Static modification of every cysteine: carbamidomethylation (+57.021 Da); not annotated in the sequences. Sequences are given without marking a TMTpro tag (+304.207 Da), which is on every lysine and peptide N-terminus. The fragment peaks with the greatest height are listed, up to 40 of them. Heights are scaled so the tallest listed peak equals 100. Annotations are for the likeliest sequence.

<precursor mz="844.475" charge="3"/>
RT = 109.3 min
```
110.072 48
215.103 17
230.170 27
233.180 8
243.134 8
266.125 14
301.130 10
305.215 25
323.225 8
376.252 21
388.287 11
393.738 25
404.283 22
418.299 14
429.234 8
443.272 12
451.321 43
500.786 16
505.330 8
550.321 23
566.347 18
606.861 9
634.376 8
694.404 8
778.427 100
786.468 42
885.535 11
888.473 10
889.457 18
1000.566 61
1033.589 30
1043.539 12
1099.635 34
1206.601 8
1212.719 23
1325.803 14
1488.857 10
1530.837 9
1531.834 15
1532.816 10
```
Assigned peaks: 451.321: y1; 566.347: y2; 778.427: y4; 1043.539: y6; 1206.601: y7; 1531.834: y10; 404.283: b1; 505.330: b2; 786.468: b5; 885.535: b6; 1000.566: b7; 1099.635: b8; 1212.719: b9; 1325.803: b10; 1488.857: b11; 888.473: y5-18; 889.457: y5-17; 215.103: int. VD; 266.125: int. HQ; 301.130: int. YH; 110.072: immonium H; 305.215: intact tag
Proposed peptide: VTE[Dehydrated]GLVDVILYHQPDDK
Confidence in the match: 50%
Other candidates: -

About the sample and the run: Recorded for this sample: organism: Homo sapiens; influenza A virus; strain: A549; material: cells; fraction: F14. The digesting enzyme was trypsin. The method of fragmentation was HCD.